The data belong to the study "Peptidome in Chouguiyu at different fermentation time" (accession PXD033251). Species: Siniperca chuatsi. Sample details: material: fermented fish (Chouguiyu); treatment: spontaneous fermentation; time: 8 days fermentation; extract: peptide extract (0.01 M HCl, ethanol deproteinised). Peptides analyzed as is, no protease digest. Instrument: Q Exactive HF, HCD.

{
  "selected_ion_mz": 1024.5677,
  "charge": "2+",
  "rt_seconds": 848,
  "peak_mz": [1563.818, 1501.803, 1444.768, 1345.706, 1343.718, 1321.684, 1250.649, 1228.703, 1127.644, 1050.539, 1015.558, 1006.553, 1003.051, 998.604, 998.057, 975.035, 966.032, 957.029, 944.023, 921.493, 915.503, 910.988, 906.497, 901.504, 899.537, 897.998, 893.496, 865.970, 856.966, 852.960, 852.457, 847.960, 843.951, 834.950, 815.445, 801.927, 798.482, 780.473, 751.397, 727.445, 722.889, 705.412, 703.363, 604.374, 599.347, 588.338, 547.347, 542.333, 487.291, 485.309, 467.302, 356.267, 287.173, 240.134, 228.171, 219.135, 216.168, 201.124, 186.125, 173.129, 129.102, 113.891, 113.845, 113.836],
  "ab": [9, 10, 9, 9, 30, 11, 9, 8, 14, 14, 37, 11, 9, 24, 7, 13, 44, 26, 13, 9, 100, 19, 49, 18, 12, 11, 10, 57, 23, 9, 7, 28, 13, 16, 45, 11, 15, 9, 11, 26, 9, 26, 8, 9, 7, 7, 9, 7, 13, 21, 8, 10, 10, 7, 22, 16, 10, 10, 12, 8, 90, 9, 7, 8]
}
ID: VKKEGGKATVETDTGKTVTV (99%)
Monoisotopic mass: 2047.1161 Da; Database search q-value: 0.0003; Observed mass: 2047.121 Da; Order not shown by the fragments: none
Fragment assignments: b18²⁺ at 915.50, b17²⁺ at 865.97, b18-H2O²⁺ at 906.50, b16²⁺ at 815.45, b19²⁺ at 966.03, p-H2O²⁺ at 1015.56, b13 at 1343.72, y7 at 705.41, b19-H2O²⁺ at 957.03, b7 at 727.45, b10 at 998.60, b17-H2O²⁺ at 856.97, b2 at 228.17, b4 at 485.31, y18²⁺ at 910.99, y2 at 219.14, b8 at 798.48, b11 at 1127.64, y10 at 1050.54, y19²⁺ at 975.04, b9 at 899.54, GK internal at 186.13, b15²⁺ at 751.40, y13 at 1321.68, b3 at 356.27, TGK internal at 287.17, y2-H2O at 201.12, b15 at 1501.80, b14²⁺ at 722.89, y12 at 1250.65, b14 at 1444.77, y16 at 1563.82, y5 at 547.35, y6 at 604.37, y9 at 921.49, b8-H2O at 780.47, b4-H2O at 467.30, b12 at 1228.70, b5 at 542.33, b6 at 599.35